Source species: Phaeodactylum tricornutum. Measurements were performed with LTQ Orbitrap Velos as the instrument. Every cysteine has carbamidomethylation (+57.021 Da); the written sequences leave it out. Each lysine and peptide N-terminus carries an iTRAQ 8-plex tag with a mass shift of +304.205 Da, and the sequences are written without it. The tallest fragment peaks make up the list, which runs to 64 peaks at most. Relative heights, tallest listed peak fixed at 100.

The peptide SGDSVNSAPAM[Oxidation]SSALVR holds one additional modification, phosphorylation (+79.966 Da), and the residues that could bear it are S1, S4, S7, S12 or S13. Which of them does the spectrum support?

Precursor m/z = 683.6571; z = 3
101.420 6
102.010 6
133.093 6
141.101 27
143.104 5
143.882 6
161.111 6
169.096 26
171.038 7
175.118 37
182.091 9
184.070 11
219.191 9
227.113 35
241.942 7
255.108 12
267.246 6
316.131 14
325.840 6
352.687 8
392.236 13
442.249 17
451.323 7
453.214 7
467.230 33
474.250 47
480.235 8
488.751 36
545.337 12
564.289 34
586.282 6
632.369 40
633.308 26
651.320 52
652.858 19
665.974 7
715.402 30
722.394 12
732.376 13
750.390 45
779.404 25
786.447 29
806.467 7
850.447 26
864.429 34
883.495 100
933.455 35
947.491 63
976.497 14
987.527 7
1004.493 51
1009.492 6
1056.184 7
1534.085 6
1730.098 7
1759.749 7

Checked against b5 at 750.390 and b6 at 864.429: S7 fits, no fit for S4. The ions y9^2 at 474.250, y6 at 632.369 and y9 at 947.491 fit S7 and not S12. The evidence from b3 at 564.289, b5 at 750.390 and b6 at 864.429 fits S7 and not S1. The site is S7: SGDSVNS[Phospho]APAM[Oxidation]SSALVR.

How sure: 0.99
Interpreted peaks: 141.101 int(AP-CO), 169.096 int(AP), 175.118 y1, 316.131 int(PAM[Oxidation]), 442.249 y9-CH4SO^2, 474.250 y9^2, 545.337 y5, 564.289 b3, 632.369 y6, 633.308 b4-H2O, 651.320 b4, 715.402 y7-CH4SO, 722.394 a5, 732.376 b5-H2O, 750.390 b5, 779.404 y7, 786.447 y8-CH4SO, 850.447 y8, 864.429 b6, 883.495 y9-CH4SO, 933.455 b7-H3PO4, 947.491 y9, 1004.493 b8-H3PO4